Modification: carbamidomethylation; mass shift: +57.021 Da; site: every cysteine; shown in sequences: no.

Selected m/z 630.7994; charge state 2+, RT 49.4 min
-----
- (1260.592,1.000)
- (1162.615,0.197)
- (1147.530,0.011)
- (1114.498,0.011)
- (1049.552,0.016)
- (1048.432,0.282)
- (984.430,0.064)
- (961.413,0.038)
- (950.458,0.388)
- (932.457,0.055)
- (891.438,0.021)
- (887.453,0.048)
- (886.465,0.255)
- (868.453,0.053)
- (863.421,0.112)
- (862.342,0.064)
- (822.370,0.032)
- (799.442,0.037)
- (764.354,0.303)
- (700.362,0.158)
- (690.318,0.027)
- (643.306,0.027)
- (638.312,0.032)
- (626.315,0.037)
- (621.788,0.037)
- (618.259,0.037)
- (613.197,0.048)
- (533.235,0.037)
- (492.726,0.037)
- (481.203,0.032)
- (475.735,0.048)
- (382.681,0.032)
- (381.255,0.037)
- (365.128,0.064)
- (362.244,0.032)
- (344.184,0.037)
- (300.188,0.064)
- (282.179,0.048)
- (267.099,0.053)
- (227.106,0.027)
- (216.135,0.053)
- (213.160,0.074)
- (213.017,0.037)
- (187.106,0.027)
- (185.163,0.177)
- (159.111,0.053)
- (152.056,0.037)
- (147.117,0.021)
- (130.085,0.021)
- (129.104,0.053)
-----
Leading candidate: LVSVGS[+79.9663]M[+15.9949]ESKK, probability 0.95
Chemical formula: C49H90N13O21PS
Explained intensity: 65%
Backbone bonds with an ion: 6 of 10
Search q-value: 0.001
Measured neutral mass: 1259.584 Da
Order not fixed by the main ion series: L1-V2, G5-S6, M7-E8, S9-K10
Matched peaks:
p 1260.59
y9-H3PO4 950.46
y7-H3PO4 764.35
y9 1048.43
a2 185.16
y8-H3PO4 863.42
b2 213.16
y7 862.34
b3 300.19
y1-H2O 129.10
internal SK 216.14
b3-H2O 282.18
y9-H3PO4²⁺ 475.74
y8 961.41
b4-H2O 381.26
p-H2O²⁺ 621.79
y3 362.24
y7-H3PO4²⁺ 382.68
y8²⁺ 481.20
y5 638.31
y1-NH3 130.09
b10 1114.50

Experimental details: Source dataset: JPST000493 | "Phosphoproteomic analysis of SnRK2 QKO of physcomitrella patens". Experimental condition: organism: Physcomitrella patens. Enzymatic digestion was performed using trypsin. Instrument: TripleTOF 5600.